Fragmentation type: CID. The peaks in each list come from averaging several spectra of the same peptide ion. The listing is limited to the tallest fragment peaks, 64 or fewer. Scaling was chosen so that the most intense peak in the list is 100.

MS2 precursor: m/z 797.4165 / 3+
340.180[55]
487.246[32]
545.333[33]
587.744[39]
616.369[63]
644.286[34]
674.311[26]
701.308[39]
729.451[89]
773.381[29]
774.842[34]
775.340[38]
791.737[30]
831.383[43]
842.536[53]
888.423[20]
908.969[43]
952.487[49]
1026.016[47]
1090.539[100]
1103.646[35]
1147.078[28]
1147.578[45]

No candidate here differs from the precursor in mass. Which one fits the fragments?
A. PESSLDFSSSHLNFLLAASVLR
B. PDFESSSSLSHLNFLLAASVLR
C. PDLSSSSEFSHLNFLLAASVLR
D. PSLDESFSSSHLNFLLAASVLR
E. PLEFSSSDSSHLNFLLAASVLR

The answer is E, PLEFSSSDSSHLNFLLAASVLR. How many b and y ions match? 11 for A, 11 for B, 12 for C, 11 for D and 17 for E.

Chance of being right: 99%
Ions assigned: 340.180 [b(3)+] | 487.246 [b(4)+] | 545.333 [y(5)+] | 587.744 [b(11)++] | 616.369 [y(6)+] | 644.286 [b(12)++] | 701.308 [b(13)++] | 729.451 [y(7)+] | 774.842 [b(14)++] | 775.340 [b(14)++ M+1] | 791.737 [p-NH3+++] | 831.383 [b(15)++] | 842.536 [y(8)+] | 908.969 [y(17)++] | 952.487 [y(18)++] | 1026.016 [y(19)++] | 1090.539 [y(20)++] | 1103.646 [y(10)+] | 1147.078 [y(21)++] | 1147.578 [y(21)++ M+1]